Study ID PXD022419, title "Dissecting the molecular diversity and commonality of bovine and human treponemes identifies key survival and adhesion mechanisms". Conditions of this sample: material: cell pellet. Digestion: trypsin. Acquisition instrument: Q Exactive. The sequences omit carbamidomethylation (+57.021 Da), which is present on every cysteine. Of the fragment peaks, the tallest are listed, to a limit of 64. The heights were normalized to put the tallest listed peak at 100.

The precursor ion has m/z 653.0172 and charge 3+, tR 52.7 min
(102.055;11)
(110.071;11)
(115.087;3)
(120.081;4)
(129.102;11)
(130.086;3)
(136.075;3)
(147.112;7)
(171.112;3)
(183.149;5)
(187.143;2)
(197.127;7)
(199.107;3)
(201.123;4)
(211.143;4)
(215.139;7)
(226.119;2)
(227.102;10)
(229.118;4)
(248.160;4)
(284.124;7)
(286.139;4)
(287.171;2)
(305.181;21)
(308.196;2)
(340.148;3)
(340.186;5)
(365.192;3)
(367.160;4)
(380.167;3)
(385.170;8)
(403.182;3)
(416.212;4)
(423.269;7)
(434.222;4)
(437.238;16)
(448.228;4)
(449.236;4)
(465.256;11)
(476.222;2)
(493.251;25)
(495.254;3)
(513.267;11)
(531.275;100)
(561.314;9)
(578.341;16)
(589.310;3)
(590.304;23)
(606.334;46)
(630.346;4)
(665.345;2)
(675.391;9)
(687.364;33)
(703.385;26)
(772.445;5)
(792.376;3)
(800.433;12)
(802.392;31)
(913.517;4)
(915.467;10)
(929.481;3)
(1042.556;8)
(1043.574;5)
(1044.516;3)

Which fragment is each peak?
147.112 -> y1, 248.160 -> y2, 305.181 -> y3, 434.222 -> y4, 531.275 -> y5, 630.346 -> y6, 687.364 -> y7, 802.392 -> y8, 915.467 -> y9, 1044.516 -> y10, 171.112 -> b2, 493.251 -> b5, 606.334 -> b6, 703.385 -> b7, 800.433 -> b8, 913.517 -> b9, 1042.556 -> b10, 129.102 -> y1-H2O, 130.086 -> y1-NH3, 287.171 -> y3-H2O, 416.212 -> y4-H2O, 513.267 -> y5-H2O, 449.236 -> y9-H2O 2+, 476.222 -> b5-NH3, 589.310 -> b6-NH3, 465.256 -> a5, 578.341 -> a6, 675.391 -> a7, 772.445 -> a8, 183.149 -> internal IP-CO, 197.127 -> internal VP, 199.107 -> internal PE-CO, 201.123 -> internal ID-CO, 211.143 -> internal IP, 227.102 -> internal PE, 229.118 -> internal ID, 284.124 -> internal PEG, 286.139 -> internal IDG, 308.196 -> internal IPP, 340.186 -> internal PLE, 365.192 -> internal NHI, 380.167 -> internal GANH, 385.170 -> internal PEGT, 437.238 -> internal PPLE, 665.345 -> internal PPLEID, 102.055 -> imm. E, 110.071 -> imm. H

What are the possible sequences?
{"LGANHIPPLEIDGVPEGTK": "very strong"}

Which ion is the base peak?
The ion observed at m/z 531.275 is y5. It represents the last 5 residues (PEGTK), charge 1+.

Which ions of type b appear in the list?
b2, b5, b6, b7, b8, b9 and b10.